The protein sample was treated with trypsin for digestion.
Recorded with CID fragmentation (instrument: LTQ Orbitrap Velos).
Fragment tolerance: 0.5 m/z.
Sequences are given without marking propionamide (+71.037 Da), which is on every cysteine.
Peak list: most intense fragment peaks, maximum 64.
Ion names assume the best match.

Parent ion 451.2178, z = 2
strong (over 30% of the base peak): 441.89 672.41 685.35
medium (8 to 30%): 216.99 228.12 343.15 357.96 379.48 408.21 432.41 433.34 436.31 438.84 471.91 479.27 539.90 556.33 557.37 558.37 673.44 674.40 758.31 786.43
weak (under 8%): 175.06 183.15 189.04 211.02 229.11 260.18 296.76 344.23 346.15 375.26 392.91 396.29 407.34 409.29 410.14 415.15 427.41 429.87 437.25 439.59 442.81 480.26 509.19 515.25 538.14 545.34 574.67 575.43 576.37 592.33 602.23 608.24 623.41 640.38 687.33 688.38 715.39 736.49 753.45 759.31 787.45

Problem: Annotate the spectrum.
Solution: 556.33 [y4+], 685.35 [y5+ +E], 343.15 [y5++], 216.99 [b2+ +SE], 346.15 [b3+ +E], 608.24 [b5+ +VY], 189.04 [a2+], 441.89 [prec-H2O++]

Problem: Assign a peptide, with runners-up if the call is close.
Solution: SEEVYFK
Estimated probability: 85%

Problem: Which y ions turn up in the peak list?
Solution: y4 and y5.

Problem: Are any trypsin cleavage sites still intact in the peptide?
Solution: None were missed.

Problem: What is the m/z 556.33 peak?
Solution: m/z 556.33, ion y4+, the last 4 residues (VYFK), charge 1+.